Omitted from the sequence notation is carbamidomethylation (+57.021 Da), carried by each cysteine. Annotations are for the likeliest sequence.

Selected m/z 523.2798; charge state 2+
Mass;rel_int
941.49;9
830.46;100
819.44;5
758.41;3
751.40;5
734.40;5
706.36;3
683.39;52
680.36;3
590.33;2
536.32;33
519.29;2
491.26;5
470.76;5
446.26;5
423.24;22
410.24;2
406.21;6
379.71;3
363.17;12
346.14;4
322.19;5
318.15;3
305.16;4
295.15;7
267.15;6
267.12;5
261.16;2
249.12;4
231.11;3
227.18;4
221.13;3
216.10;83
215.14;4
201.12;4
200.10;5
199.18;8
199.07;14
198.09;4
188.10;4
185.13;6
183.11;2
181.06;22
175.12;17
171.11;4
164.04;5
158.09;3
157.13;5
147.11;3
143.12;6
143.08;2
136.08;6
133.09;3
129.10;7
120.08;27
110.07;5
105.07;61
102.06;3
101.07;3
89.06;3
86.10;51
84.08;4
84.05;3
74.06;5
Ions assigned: {"y1 +R": 175.12, "y2 +F": 322.19, "y3 +T": 423.24, "y4 +I": 536.32, "y5 +F": 683.39, "y6 +F": 830.46, "b2 +SQ": 216.10, "b3 +F": 363.17, "y1-NH3": 158.09, "y2-NH3": 305.16, "y3-NH3": 406.21, "y4-NH3": 519.29, "y7-NH3": 941.49, "y7-H2O 2+": 470.76, "b2-H2O": 198.09, "b2-NH3": 199.07, "b3-NH3": 346.14, "b6-H2O": 706.36, "a2": 188.10, "internal IT": 215.14, "internal TF-CO": 221.13, "internal TF-H2O": 231.11, "internal TF": 249.12, "internal FI": 261.16, "internal FF-CO": 267.15, "internal FF": 295.15, "imm(T)": 74.06, "imm(Q-NH3)": 84.05, "imm(L/I)": 86.10, "imm(Q)": 101.07, "imm(F)": 120.08}
What it could be: {"SQFFITFR": "confident"}
PTMs: none | Chemical formula: C51H72N12O12 | Cleavages seen: 6 of 7 | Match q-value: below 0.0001 | Taxon: Homo sapiens | Neutral mass: 1044.545 Da | Residues the ladder does not order: S1-Q2

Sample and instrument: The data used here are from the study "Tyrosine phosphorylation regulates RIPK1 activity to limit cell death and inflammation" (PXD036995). This sample is of Homo sapiens origin. The digest was prepared with trypsin. Instrument: Orbitrap Fusion (fragmentation by HCD).